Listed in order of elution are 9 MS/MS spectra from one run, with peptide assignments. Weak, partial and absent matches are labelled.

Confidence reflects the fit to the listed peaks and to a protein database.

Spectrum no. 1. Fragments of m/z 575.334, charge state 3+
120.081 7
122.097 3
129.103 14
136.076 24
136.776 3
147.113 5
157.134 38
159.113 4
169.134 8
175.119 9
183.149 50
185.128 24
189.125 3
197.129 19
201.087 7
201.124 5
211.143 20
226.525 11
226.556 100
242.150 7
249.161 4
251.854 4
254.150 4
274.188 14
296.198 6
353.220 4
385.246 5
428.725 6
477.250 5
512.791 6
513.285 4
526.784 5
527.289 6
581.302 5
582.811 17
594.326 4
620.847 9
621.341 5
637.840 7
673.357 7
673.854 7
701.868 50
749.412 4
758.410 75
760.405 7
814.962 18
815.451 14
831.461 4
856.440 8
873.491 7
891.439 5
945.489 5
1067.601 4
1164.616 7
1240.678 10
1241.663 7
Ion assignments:
y2 +VA: 189.125
y7: 760.405
y8 +A: 831.461
y9 +N: 945.489
y12 +PVV: 1240.678
y12^2+: 620.847
b2 +IA: 185.128
b4 +LS: 385.246
a2: 157.134
Peptide: IALSVPVVNAHTHPVVA 85%
Formula: C79H130N22O21
Calculated monoisotopic mass: 1722.9781 Da
Source protein: AMP-dependent synthetase/ligase domain-containing protein (FOMPIDRAFT_1023925, S8FPD4)
Observed mass: 1722.980 Da

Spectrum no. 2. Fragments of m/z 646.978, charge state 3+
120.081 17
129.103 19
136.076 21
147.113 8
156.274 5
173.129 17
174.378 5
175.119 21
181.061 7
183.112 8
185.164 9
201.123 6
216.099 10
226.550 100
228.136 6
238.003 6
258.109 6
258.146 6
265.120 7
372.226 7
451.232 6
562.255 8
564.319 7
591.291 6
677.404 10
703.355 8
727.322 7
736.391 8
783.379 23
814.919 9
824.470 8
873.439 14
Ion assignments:
y1 +R: 175.119
y3 +FE: 451.232
y4 +I: 564.319
y5 +L: 677.404
y6 +F: 824.470
y12^2+: 703.355
b2 +LN: 228.136
immonium F: 120.081
Peptide: LNM(+15.99)GTDGSGQHFLIFER picked at isotope +1 90%
Formula: C84H128N24O27S
Calculated monoisotopic mass: 1936.9101 Da
Source protein: Dimethylaniline monooxygenase (FOMPIDRAFT_53356, S8EFZ2)
Observed mass: 1937.912 Da (M+1 peak)

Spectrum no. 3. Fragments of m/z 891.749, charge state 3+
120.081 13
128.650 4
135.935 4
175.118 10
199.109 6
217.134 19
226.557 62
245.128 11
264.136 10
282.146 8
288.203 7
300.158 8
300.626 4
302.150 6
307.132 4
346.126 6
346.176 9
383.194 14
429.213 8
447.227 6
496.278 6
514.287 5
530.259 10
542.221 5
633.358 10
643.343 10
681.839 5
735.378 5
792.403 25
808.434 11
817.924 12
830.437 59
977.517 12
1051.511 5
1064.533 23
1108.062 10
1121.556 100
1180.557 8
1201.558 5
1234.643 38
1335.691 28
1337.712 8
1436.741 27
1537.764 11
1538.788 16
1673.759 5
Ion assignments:
y1 +R: 175.118
y6: 735.378
y7 +G: 792.403
y9 +C(+57.02)V: 1051.511
y10 +E: 1180.557
b3 +SEE: 346.126
immonium F: 120.081
Peptide: SEEAEALRDNYTIEC(+57.02)VGFENAVR picked at isotope +1 80%
Observed mass: 2672.225 Da (M+1 peak)

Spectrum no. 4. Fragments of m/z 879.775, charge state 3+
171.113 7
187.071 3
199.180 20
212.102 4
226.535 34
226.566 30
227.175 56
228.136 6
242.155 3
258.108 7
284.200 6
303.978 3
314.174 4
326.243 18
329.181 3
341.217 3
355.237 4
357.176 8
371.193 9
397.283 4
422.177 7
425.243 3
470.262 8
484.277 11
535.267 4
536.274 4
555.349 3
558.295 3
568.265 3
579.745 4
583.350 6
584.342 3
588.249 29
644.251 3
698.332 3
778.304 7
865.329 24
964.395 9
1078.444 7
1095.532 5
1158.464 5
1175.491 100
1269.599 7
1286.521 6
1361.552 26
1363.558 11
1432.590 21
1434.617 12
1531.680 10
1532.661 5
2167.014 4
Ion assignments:
b2 +GL: 171.113
b3 +G: 228.136
b4 +L: 341.217
b5 +E: 470.262
Peptide: GLGLEMAMALVEAGARAVYC(+57.02)TDIPK picked at isotope +1 35%; alternatively LAEMLLPETELQPEGAAEKEPDAR 5%
More than one sequence is compatible with the scan.
Observed mass: 2636.303 Da (M+1 peak)

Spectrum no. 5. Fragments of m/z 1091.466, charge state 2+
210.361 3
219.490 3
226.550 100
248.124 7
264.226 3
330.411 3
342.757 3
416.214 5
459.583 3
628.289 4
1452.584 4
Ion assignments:
y2 +TQ: 248.124
y4 +PA: 416.214
y6 +PD: 628.289
Peptide: GVSLM(+15.99)FSSGDGGVGDGDPDPATQ 60%
Observed mass: 2180.917 Da

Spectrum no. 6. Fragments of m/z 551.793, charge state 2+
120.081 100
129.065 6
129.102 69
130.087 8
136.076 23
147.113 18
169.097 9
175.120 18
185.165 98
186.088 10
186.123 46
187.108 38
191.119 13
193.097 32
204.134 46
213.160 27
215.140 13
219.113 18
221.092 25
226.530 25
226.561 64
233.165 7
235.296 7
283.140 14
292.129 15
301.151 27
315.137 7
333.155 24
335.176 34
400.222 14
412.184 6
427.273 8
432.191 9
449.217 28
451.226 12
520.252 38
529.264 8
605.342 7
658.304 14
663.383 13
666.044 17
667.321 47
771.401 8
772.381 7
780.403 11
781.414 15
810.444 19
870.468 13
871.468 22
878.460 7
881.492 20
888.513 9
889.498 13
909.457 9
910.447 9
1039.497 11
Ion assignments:
y1 +R: 175.120
y3 +FE: 451.226
y5 +IV: 663.383
y6 +F: 810.444
y7 +A: 881.492
b2 +GY: 221.092
b3 +A: 292.129
b7-H2O: 780.403
b8-H2O: 909.457
a2: 193.097
immonium F: 120.081
immonium Y: 136.076
Peptide: GYAFIVFER picked at isotope +1 70%
Observed mass: 1101.571 Da (M+1 peak)

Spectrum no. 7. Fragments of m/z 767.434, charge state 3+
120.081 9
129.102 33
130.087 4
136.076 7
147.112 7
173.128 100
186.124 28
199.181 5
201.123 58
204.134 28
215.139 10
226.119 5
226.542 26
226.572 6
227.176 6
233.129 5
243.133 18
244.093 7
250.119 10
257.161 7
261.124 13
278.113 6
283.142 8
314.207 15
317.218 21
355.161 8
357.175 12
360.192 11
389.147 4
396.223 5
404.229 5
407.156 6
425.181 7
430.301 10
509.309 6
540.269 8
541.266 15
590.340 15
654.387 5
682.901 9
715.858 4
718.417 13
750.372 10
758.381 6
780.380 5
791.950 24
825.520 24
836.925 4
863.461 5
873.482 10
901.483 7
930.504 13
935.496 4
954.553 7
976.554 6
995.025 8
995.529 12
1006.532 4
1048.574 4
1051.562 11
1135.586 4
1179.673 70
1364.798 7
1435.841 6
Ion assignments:
y1 +K: 147.112
y6: 590.340
y13^2+: 715.858
b2 +LL: 227.176
b3 +S: 314.207
y1-H2O: 129.102
y1-NH3: 130.087
y2-NH3: 201.123
a2: 199.181
Peptide: LLSSLVKQEHRTTSEITASAK picked at isotope +1 45%
Observed mass: 2299.280 Da (M+1 peak)

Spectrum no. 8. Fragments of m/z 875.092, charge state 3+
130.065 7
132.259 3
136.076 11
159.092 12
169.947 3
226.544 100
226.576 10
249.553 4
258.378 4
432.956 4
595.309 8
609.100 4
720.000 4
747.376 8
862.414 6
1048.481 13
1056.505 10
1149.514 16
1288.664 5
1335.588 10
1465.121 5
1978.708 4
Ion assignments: -
Peptide: unassigned
Observed mass: 2622.254 Da

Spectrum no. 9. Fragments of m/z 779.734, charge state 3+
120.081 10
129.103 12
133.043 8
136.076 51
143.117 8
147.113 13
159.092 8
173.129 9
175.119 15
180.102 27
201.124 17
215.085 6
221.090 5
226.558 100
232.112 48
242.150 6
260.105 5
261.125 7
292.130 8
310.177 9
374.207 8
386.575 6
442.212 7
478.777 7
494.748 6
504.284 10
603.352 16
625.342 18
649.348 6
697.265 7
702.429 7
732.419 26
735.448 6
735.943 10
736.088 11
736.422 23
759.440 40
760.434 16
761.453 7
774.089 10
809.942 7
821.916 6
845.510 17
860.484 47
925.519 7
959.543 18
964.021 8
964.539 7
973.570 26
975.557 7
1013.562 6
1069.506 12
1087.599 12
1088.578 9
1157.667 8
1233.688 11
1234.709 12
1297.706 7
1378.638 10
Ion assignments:
y1 +R: 175.119
y4 +ESI: 504.284
y5 +V: 603.352
y7 +GV: 759.440
y8 +T: 860.484
y9 +V: 959.543
y11 +GA: 1087.599
b3 +AVA: 242.150
b6 +FHV: 625.342
b13: 1378.638
y10-NH3: 1013.562
b10-H2O: 1069.506
a2: 143.117
internal YGA: 292.130
immonium F: 120.081
immonium Y: 136.076
Peptide: AVAFHVPDYSYGAVTGVVESIR 90%
Formula: C107H161N27O32
Calculated monoisotopic mass: 2336.1801 Da
Source protein: NAD-binding protein (FOMPIDRAFT_1032157, S8F5J6)
Observed mass: 2336.180 Da

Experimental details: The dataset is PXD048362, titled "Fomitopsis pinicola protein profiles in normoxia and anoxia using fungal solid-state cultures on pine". In terms of species, the sample is from Fomitopsis pinicola. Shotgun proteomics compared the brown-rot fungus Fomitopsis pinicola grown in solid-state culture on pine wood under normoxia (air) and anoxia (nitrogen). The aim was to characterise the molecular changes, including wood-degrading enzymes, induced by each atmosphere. Proteolytic enzyme: trypsin. The instrument in this experiment was Orbitrap Exploris 480.